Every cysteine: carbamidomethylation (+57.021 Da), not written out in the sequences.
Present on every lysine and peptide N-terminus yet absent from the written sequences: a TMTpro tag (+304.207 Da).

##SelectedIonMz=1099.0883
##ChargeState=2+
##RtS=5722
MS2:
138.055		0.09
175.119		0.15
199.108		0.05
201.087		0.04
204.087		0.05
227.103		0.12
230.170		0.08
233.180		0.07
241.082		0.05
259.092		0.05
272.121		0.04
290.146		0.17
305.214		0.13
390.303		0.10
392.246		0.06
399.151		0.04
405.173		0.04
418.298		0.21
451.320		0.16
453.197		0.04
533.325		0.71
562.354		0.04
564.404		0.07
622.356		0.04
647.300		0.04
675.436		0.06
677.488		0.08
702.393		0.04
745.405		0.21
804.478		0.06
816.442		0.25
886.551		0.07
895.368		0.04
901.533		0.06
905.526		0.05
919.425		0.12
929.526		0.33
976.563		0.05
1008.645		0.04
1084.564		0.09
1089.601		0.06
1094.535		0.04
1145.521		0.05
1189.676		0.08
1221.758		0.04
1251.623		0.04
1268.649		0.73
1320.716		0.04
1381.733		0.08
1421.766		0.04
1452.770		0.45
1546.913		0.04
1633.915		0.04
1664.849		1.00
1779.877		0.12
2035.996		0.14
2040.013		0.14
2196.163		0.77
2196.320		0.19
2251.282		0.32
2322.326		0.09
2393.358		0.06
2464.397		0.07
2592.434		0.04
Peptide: IDPDAIPSPIQVIEDDR
Certainty: low
Other contenders: LDPDAIPSPIQVIEDDR - low
I/L variants: identical fragment masses.
Interpreted peaks (best match):
1664.849	y15
1268.649	y11
533.325	b2
1452.770	y13
929.526	b6
816.442	b5
418.298	b1
745.405	b4
290.146	y2
175.119	y1
305.214	tag ion
1779.877	y16
390.303	a1
1084.564	y9
1381.733	y12
901.533	a6
647.300	y5
399.151	internal DPDA
622.356	internal PSPIQV
1251.623	y11-NH3
405.173	y3

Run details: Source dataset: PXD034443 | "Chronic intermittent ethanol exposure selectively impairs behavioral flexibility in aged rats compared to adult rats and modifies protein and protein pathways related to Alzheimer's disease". Taxon: Rattus norvegicus. Sample conditions: material: hippocampus; time: aged (70 weeks old at start); tmt mix: ethanol gavage and water gavage rats; fraction: 18. Enzyme: trypsin. Instrument = Q Exactive HF.